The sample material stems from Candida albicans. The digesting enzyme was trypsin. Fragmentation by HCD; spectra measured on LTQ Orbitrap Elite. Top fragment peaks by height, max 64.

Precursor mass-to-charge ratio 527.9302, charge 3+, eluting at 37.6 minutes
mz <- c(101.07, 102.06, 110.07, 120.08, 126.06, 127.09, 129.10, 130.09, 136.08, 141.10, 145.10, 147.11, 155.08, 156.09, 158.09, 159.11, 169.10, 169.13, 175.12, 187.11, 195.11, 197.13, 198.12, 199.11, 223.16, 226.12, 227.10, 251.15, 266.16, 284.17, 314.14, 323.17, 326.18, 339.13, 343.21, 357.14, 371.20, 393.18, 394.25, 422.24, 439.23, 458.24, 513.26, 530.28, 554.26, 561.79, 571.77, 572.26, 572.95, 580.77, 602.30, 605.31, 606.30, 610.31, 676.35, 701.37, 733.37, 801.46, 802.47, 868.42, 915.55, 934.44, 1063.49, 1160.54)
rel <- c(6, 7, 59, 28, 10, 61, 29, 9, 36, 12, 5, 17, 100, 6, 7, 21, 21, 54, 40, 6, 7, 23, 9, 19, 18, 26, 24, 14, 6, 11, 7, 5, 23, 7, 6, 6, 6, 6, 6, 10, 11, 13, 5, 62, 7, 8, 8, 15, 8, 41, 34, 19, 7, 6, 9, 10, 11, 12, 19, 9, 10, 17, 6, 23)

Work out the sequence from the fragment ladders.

The 3+ precursor ion, m/z 527.9302, has neutral mass 1580.769 Da.

y fragments, read from the C-terminus, starting with one water and one proton (19.018):
y1 147.11: +128.09 = K
y2 284.17: +137.06 = H
y3 371.20: +87.03 = S
y4 458.24: +87.04 = S
y5 605.31: +147.07 = F
y6 676.35: +71.04 = A
y7 733.37: +57.02 = G
y9 934.44: +201.07 = possibly N + S
y10 1063.49: +129.05 = E
y11 1160.54: +97.05 = P
What remains between the final y ion and the whole peptide (MH+)? 421.24 = an unresolved gap

b series, N-terminal end first, starting from the mass of a proton (1.007):
b2 155.08: +154.07 = possibly G + P
b3 226.12: +71.04 = A
b4 323.17: +97.05 = P
b5 422.24: +99.07 = V

From these steps alone: {154.07}APVPE{201.07}GAFSSHK.

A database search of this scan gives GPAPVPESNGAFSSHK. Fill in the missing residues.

GP weighs 154.074, for the gap of 154.07.
SN weighs 201.075, for the gap of 201.07.
The whole peptide comes to 1580.758 Da, against 1580.769 measured.

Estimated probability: 99%
Interpreted peaks: 155.08: b2, 127.09: a2, 110.07: immonium H, 169.13: int(PV-CO), 580.77: y11++, 129.10: y1-H2O, 120.08: immonium F, 226.12: b3, 227.10: int(PE), 197.13: int(PV), 1160.54: y11, 169.10: int(PA), 199.11: int(PE-CO), 605.31: y5, 147.11: y1, 934.44: y9, 572.26: y11-NH3++, 458.24: y4, 141.10: int(PA-CO), 284.17: y2, 733.37: y7, 422.24: b5, 198.12: a3, 130.09: y1-NH3, 676.35: y6, 571.77: y11-H2O++, 314.14: int(PES), 102.06: immonium E, 371.20: y3, 1063.49: y10, 156.09: b2 13C, 393.18: int(AFSS), 266.16: y2-H2O, 394.25: a5, 323.17: b4